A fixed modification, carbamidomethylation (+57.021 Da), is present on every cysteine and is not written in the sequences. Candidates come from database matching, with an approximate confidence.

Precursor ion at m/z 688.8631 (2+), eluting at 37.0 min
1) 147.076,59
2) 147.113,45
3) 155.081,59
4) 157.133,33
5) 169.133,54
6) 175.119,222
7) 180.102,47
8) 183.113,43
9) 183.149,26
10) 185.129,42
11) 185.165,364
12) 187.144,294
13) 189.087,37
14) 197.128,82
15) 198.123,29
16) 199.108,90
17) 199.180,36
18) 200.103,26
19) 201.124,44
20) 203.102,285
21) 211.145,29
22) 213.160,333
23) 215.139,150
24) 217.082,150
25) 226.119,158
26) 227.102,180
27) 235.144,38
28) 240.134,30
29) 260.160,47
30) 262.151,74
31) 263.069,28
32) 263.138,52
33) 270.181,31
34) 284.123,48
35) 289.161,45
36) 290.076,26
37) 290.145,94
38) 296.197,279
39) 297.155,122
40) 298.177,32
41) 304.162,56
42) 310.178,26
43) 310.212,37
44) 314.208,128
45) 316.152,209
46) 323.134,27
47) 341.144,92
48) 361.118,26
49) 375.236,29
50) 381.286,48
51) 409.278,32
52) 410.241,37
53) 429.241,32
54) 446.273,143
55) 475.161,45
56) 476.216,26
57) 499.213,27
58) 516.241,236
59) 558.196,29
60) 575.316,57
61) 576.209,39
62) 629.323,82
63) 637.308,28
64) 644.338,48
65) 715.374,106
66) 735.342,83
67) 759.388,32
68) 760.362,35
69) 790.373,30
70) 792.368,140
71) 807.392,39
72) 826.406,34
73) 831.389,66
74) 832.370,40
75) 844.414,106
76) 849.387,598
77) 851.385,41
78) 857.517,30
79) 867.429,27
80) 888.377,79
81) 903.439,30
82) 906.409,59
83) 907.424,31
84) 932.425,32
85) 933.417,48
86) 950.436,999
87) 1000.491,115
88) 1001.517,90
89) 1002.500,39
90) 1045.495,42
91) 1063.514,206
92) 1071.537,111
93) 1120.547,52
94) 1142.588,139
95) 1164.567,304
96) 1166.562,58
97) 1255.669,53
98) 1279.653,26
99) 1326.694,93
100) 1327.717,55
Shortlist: {"VLTITGGCEAISR": "99%"}
Elemental formula: C57H101N17O20S | Matched intensity: 52%
Ion assignments:
950.436  y9
849.387  y8
185.165  a2
213.160  b2
1164.567  y11
187.144  internal-LT-CO
296.197  b3-H2O
175.119  y1
1063.514  y10
215.139  internal-LT
446.273  y4
792.368  y7
314.208  b3
735.342  y6
197.128  internal-LT-H2O
262.151  y2
575.316  y5
933.417  y9-NH3
201.124  internal-IS
183.113  internal-IS-H2O
185.129  internal-AI
832.370  y8-NH3
1002.500  b10
157.133  internal-AI-CO
932.425  y9-H2O
409.278  b4-H2O
429.241  y4-NH3
375.236  y3
361.118  internal-CEA

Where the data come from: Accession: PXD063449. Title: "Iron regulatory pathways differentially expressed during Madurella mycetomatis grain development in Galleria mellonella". Sample source (organism): Madurella mycetomatis. Sample details: strain: MM55; material: mycelia; treatment: iron limitation; time: 7 days; medium: iron-deplete yeast nitrogen base with glucose and glutamine, pH 6.5; extract: SDS lysate, FASP tryptic digest. The protease here was trypsin. Mass spectrometer Q Exactive, fragmentation HCD.